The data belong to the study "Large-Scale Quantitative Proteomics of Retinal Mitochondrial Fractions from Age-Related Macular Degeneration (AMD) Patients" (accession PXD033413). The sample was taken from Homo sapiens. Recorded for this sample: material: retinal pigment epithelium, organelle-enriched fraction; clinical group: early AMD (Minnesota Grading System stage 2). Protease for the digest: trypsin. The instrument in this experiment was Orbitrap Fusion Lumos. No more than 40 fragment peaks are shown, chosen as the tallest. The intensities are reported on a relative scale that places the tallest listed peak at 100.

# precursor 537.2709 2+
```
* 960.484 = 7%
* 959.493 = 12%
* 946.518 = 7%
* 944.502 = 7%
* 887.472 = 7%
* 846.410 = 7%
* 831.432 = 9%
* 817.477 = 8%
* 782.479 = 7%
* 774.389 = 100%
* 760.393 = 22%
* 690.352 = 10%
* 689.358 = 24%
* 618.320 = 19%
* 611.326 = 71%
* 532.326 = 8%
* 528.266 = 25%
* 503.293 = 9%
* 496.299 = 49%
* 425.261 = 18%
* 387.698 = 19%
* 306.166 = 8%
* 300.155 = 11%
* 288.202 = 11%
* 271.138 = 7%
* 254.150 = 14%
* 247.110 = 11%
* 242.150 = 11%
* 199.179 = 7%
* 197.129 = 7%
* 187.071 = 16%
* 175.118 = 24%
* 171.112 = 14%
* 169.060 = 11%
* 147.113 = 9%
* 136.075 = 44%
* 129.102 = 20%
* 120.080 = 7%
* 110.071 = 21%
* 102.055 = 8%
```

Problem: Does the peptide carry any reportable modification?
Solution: No modification to report.

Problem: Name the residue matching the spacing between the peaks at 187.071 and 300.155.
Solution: Gap 113.084: leucine or isoleucine (L/I), residue mass 113.084.

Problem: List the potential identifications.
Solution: EGIYDAHIR (near certain, 99%)

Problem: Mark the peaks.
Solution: 175.118 = y1; 288.202 = y2; 425.261 = y3; 496.299 = y4; 611.326 = y5; 306.166 = y5^2+; 774.389 = y6; 387.698 = y6^2+; 887.472 = y7; 944.502 = y8; 187.071 = b2; 300.155 = b3; 169.060 = b2-H2O; 102.055 = a1; 528.266 = prec-H2O^2+; 171.112 = int. GI; 110.071 = imm(H); 136.075 = imm(Y)

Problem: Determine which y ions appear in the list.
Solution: y1, y2, y3, y4, y5, y6, y7 and y8.

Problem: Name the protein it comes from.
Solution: H(+)/Cl(-) exchange transporter 5 (CLCN5, P51795), residues 625 to 633.

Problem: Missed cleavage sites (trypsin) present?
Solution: None present.